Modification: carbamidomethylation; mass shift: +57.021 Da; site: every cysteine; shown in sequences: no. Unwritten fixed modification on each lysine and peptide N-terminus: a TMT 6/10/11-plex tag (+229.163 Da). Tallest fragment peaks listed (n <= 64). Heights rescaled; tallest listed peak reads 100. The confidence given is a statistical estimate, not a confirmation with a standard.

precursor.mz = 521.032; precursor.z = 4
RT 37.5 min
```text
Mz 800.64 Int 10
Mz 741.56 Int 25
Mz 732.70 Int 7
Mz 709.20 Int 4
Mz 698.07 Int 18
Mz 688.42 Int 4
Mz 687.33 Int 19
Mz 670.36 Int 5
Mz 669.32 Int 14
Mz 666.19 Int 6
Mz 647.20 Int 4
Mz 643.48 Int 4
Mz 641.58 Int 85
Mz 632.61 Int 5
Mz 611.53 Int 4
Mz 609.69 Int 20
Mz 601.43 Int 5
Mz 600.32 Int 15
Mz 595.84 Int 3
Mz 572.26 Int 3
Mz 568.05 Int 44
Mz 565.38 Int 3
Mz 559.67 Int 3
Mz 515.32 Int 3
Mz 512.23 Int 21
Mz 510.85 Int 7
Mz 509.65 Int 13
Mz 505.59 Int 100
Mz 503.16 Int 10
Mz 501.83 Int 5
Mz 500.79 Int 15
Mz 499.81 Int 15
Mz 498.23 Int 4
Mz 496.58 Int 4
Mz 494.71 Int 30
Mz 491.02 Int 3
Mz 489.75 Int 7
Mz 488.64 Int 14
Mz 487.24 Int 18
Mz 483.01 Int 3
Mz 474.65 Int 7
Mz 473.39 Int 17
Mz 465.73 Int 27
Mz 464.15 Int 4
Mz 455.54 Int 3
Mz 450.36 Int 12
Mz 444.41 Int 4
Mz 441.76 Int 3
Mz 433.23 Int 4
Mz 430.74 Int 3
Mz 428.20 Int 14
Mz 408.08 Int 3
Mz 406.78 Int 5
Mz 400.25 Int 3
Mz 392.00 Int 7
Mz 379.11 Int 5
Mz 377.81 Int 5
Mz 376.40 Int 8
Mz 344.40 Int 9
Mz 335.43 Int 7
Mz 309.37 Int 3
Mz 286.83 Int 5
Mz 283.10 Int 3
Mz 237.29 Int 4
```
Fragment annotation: y1 376.40, y2 473.39, y7^2 568.05, y8^2 641.58, y8^3 428.20, y9^2 698.07, y10^2 741.56, y10^3 494.71, b2 487.24, b3 600.32, b4 687.33, b4^2 344.40, b5 800.64, b4-18 669.32, b3 M+1 601.43, b4 M+1 688.42
Peptide candidates:
#1 QEISIM[Oxidation]NCLHHPK [0.99]
Modified residues: oxidation on M6; Intensity explained: 45%; Backbone bonds with an ion: 7 of 12; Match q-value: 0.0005; From protein: Myosin light chain kinase, smooth muscle (MYLK, Q15746); Taxon: Homo sapiens; Measured neutral mass: 2080.099 Da

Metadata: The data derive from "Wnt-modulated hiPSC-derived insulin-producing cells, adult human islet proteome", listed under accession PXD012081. The biological source of the sample is Homo sapiens. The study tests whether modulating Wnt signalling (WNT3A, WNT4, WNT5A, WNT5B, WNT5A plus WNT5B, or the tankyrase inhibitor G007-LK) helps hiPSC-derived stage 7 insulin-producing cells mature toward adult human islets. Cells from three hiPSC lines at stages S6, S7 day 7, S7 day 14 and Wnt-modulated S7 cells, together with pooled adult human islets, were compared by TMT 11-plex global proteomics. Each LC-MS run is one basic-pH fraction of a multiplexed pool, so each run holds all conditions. Conditions of this sample: run type: fraction series; material: hiPSC-derived pancreatic endocrine cells and adult pancreatic islets (mixed in TMT pool); extract: basic pH reversed-phase peptide fraction. Proteolysis: trypsin. The mass spectrometer used was Orbitrap Fusion, with CID as the fragmentation method. Fragment tolerance: 0.5 m/z.